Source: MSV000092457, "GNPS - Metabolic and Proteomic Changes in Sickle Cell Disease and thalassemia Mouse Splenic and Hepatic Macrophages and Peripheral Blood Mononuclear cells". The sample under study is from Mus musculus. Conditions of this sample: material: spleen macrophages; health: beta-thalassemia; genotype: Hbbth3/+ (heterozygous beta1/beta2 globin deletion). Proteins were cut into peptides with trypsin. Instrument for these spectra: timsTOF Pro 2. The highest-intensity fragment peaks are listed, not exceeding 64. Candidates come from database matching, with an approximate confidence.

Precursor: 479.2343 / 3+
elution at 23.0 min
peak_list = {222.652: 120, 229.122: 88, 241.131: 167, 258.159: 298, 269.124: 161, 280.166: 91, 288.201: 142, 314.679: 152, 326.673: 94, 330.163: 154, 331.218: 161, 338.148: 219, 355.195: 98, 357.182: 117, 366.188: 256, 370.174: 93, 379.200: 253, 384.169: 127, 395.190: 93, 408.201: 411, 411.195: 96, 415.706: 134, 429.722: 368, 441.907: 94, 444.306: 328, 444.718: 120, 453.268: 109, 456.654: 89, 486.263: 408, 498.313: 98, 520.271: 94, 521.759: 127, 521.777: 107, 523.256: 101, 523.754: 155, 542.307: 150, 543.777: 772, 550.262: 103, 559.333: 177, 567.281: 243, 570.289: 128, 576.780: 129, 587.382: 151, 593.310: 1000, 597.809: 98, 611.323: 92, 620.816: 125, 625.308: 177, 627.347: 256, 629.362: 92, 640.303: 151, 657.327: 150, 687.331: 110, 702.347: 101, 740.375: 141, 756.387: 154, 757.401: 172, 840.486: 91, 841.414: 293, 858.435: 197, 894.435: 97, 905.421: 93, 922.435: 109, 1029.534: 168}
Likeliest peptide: WVDLTM[Oxidation]DDIRR - 0.99
Modifications: oxidation on M6
Elemental formula: C61H98N18O20S
Calculated monoisotopic mass: 1434.6925 Da
Matched intensity: 30%
Bond coverage: 6 of 10
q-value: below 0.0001
Protein: Phosphatidylinositol transfer protein alpha isoform (Pitpna, P53810)
Location: 236-246
Precursor neutral mass: 1434.681 Da
Residues the ladder does not order: V2-L4, M6-D7
Explained peaks:
y3++	222.65
a2	258.16
y4++	280.17
y2	331.22
y6-CH4SO++	379.20
y6++	411.20
y3	444.31
y4-NH3	542.31
y4	559.33
y10-CH4SO++	593.31
y10++	625.31
y5-NH3	657.33
y7-CH4SO	858.44
y7-NH3	905.42
y7	922.44